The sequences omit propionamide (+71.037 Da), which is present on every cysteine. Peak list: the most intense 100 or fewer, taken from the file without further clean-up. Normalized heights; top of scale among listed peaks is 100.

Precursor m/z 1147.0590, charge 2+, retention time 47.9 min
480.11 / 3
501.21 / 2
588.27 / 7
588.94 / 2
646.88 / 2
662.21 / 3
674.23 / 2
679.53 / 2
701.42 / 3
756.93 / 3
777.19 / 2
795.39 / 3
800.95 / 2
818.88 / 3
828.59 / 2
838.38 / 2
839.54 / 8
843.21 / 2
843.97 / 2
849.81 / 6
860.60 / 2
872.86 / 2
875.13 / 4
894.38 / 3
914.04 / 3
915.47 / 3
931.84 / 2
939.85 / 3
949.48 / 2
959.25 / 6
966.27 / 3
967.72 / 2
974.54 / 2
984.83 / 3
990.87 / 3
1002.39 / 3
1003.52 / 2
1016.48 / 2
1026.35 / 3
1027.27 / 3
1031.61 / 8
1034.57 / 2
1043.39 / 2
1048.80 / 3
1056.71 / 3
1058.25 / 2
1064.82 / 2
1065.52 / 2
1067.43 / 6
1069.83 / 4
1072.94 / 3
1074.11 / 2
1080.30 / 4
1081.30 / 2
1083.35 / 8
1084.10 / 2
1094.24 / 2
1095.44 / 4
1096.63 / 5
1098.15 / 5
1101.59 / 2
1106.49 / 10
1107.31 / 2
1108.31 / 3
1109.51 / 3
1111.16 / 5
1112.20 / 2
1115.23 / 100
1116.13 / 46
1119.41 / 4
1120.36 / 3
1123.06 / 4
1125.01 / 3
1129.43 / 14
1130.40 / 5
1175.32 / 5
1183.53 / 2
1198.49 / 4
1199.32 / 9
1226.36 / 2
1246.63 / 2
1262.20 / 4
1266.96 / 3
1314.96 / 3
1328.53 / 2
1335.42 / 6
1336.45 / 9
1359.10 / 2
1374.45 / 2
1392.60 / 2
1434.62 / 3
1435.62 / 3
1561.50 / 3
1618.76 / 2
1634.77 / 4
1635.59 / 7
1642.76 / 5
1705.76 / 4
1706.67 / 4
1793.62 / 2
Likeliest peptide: PEVAM[Oxidation]DSIVHMTQHISPTQR
Est. probability: 90%
Other possibilities: none close
Formula: C96H157N29O32S2; Precursor mass error: +1.9 ppm; Intensity explained: 9%; Bond coverage: 8 of 19; Taxon: Mus musculus; Measured neutral mass: 2292.103 Da; Termini: one end was not made by the enzyme; Residues the ladder does not order: P1-D6, S7-I8, V9-H10, T12-Q13, P17-R20
Fragment annotation:
- 501.21: y4
- 588.27: y5
- 701.42: y6
- 838.38: y7
- 1067.43: y9
- 1095.44: b10
- 1226.36: b11
- 1434.62: y12
- 1435.62: y12 iso1
- 1634.77: y14
- 1705.76: b15
- 1706.67: b15 iso1

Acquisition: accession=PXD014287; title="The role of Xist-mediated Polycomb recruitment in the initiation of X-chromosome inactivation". Species: Mus musculus. Enzyme: trypsin. For these measurements the instrument was LTQ Orbitrap Velos. Fragments were measured at unit resolution, so match them within 0.5 m/z.